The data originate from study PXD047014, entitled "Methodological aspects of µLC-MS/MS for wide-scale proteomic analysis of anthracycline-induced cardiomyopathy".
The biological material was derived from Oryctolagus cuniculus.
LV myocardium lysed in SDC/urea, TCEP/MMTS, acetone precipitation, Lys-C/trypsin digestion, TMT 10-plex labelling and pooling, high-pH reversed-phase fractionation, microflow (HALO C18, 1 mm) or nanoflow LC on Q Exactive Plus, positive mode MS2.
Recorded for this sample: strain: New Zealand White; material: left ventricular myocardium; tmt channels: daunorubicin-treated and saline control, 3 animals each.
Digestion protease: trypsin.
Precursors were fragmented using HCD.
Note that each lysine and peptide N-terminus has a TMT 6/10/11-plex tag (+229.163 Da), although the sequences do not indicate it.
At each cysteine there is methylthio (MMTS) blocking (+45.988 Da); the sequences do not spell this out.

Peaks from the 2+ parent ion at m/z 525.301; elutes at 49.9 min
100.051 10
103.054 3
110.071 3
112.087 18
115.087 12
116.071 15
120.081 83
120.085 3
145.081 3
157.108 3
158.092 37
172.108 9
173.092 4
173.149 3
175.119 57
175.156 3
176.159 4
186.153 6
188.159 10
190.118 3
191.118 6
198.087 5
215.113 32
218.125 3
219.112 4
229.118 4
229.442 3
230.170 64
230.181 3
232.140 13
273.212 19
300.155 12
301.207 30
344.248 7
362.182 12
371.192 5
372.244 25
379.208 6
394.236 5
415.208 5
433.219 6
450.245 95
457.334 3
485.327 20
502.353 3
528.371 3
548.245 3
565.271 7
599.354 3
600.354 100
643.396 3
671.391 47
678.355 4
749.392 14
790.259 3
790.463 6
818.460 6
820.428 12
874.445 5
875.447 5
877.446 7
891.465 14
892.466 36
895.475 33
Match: AALDAFGR, probability 0.99
PTMs: only the fixed ones
Molecular formula: C44[13C]4H77N12[15N]O13
Calculated mass: 1048.5868 Da
Explained intensity: 76%
Bonds covered: 7 of 7
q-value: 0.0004
Protein's organism: Oryctolagus cuniculus
Precursor neutral mass: 1048.587 Da
Residues whose order the peaks leave open: none
Explained peaks: 112.09 immonium R-NH3; 120.08 immonium F; 157.11 y1-H2O; 158.09 y1-NH3; 175.12 y1; 191.12 internal AF-CO; 215.11 y2-NH3; 219.11 internal AF; 229.12 internal LD; 230.17 whole tag; 232.14 y2; 273.21 a1; 300.16 internal ALD; 301.21 b1; 344.25 a2; 362.18 y3-NH3; 371.19 internal ALDA; 372.24 b2; 379.21 y3; 433.22 y4-NH3; 450.25 y4; 457.33 a3; 485.33 b3; 548.25 y5-NH3; 565.27 y5; 600.35 b4; 643.40 a5; 671.39 b5; 678.36 y6; 749.39 y7; 790.46 a6; 818.46 b6